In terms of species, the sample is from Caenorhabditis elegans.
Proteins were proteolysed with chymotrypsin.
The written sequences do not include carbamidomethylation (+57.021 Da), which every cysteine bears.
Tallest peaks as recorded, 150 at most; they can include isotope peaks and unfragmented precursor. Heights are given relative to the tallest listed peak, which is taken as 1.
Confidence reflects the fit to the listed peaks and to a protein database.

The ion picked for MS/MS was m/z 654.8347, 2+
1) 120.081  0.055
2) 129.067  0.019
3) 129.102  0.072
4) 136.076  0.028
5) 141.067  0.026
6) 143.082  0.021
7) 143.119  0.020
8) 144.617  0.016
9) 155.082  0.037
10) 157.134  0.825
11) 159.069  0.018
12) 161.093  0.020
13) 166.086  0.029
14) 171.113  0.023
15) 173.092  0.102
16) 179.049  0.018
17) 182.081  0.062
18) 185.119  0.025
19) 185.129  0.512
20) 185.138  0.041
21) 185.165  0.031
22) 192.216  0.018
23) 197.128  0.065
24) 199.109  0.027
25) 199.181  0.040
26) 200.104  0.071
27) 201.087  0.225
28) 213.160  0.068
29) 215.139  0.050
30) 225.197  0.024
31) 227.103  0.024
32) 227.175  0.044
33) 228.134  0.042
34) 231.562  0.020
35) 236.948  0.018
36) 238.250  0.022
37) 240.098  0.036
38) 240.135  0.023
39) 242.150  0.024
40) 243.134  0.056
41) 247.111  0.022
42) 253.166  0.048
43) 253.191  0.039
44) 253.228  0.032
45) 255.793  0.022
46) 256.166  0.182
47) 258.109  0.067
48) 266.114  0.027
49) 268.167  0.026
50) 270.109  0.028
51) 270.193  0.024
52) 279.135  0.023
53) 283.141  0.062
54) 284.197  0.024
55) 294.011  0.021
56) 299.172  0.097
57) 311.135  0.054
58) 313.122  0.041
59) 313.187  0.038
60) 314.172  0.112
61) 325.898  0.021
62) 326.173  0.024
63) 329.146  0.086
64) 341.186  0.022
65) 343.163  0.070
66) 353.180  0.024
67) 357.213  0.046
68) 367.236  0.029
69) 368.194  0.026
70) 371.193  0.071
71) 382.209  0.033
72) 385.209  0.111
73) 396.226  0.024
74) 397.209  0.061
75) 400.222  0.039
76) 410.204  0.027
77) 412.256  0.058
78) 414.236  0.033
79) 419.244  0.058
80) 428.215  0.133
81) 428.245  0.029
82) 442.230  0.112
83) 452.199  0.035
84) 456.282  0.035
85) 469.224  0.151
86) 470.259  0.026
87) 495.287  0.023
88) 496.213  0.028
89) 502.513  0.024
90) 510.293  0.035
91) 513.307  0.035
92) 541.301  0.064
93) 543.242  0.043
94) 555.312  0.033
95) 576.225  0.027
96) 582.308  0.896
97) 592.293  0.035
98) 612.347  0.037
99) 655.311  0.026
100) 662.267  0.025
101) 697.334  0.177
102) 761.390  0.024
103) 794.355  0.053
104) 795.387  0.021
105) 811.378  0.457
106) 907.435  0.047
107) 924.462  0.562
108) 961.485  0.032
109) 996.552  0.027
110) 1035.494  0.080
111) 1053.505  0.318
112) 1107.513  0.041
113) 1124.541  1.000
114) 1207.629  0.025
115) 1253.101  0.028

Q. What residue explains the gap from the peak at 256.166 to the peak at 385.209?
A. Subtraction gives 129.043, which matches the residue mass of glutamate (E) (129.043).

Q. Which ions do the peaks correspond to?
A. 136.076 = imm(Y); 157.134 = a2; 173.092 = int AE-28; 182.081 = y1; 185.129 = b2; 201.087 = int AE; 215.139 = int EL-28; 228.134 = int LN; 243.134 = int EL; 256.166 = b3; 270.193 = int IR; 313.122 = y2; 314.172 = int IAE; 343.163 = int LND; 357.213 = a4; 385.209 = b4; 428.215 = int AELN; 452.199 = y3-17; 469.224 = y3; 582.308 = y4; 697.334 = y5; 794.355 = y6-17; 811.378 = y6; 907.435 = y7-17; 924.462 = y7; 996.552 = b9; 1035.494 = y8-18; 1053.505 = y8; 1107.513 = y9-17; 1124.541 = y9

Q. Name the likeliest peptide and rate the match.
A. AIAELNDIRMY
Reliability: very strong, 99%

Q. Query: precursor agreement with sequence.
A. Against the calculated m/z of 654.8345, the error is +0.4 ppm.

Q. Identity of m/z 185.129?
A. It is b2 at m/z 185.129: the first 2 residues (AI), charge 1+.